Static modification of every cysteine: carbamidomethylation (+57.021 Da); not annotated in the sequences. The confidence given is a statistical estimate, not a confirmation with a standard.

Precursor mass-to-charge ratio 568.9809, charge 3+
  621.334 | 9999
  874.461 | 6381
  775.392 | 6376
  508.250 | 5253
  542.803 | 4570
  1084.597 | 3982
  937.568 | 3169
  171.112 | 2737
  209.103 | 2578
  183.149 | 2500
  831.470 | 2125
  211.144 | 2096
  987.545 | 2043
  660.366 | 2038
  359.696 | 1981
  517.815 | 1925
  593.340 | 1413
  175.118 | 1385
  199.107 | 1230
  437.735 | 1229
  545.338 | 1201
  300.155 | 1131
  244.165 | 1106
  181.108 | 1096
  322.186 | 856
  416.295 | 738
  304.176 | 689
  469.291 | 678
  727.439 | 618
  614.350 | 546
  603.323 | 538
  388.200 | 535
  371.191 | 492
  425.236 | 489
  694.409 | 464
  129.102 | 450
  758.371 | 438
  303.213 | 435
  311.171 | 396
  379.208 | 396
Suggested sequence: HALGEIPLVDDEIKR - 0.99
Error: +0.1 ppm
Intensity explained: 87%
From protein: Coatomer subunit beta (NEZAVI_LOCUS3390, A0A9P0H072)
Order taken from the database: H1-A2
Annotation: {"int(LG)": 171.112, "y1": 175.118, "a2": 181.108, "int(IP-CO)": 183.149, "b2": 209.103, "int(IP)": 211.144, "int(LGE)": 300.155, "y2": 303.213, "b3-H2O": 304.176, "b6²⁺": 311.171, "b3": 322.186, "b7²⁺": 359.696, "int(ALGE)": 371.191, "b4": 379.208, "y6²⁺": 388.200, "y3": 416.295, "int(PLVD)": 425.236, "y7²⁺": 437.735, "b5": 508.250, "y9²⁺": 542.803, "y4": 545.338, "a6": 593.340, "b6-H2O": 603.323, "b6": 621.334, "y5": 660.366, "y6-NH3": 758.371, "y6": 775.392, "b8": 831.470, "y7": 874.461, "y8": 987.545, "y9": 1084.597}

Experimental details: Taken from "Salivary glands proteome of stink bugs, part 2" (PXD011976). The sample originates from Nezara viridula. Sample conditions: material: salivary glands; sex and stage: mature female; extract: soluble protein extract, trypsin digest. The protein sample was treated with trypsin for digestion. Acquisition instrument: Q Exactive Plus.